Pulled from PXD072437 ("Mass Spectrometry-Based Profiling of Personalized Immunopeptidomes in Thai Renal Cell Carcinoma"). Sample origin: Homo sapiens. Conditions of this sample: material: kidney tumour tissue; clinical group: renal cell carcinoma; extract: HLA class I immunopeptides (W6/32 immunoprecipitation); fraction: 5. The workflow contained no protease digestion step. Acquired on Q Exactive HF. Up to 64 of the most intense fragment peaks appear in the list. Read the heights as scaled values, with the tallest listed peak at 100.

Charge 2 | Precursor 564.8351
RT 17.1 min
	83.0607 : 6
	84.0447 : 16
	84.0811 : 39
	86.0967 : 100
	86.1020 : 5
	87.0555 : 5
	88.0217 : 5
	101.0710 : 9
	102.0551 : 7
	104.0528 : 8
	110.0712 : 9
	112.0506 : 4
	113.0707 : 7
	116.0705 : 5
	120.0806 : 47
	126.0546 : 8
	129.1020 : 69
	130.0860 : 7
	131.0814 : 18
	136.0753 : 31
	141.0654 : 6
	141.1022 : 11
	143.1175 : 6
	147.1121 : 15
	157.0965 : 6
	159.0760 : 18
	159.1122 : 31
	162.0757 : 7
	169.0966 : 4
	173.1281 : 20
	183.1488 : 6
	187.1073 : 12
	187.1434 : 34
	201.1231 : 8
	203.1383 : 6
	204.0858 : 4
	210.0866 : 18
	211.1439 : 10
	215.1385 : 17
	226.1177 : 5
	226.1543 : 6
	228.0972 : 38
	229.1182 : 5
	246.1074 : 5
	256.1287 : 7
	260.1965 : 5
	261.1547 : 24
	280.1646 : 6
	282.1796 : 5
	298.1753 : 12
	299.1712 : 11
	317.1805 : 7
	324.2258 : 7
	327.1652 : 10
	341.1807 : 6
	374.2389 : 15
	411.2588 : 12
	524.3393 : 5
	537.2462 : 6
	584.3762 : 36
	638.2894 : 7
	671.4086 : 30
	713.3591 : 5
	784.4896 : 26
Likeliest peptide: ASSVLSPLLNK
Probability correct: 99%
Chemical formula: C50H89N13O16
Precursor error: +0.6 ppm
Matched intensity: 53%
Backbone bonds with an ion: 8 of 10
From protein: Epidermal growth factor receptor kinase substrate 8 (EPS8, Q12929)
Residues: 378-388
Species: Homo sapiens
Observed mass: 1127.656 Da
Annotated peaks:
- y1, 147.1121
- y2, 261.1547
- y3, 374.2389
- y5, 584.3762
- y6, 671.4086
- y7, 784.4896
- b2, 159.0760
- b3, 246.1074
- y1-18, 129.1020
- y1-17, 130.0860
- b2-18, 141.0654
- b3-18, 228.0972
- b4-18, 327.1652
- a2, 131.0814
- internal LSP-18, 280.1646
- internal LSP, 298.1753
- internal PLL, 324.2258
- internal LSPL, 411.2588
- Imm-K-17, 84.0811
- Imm-L/I, 86.0967
- Imm-N, 87.0555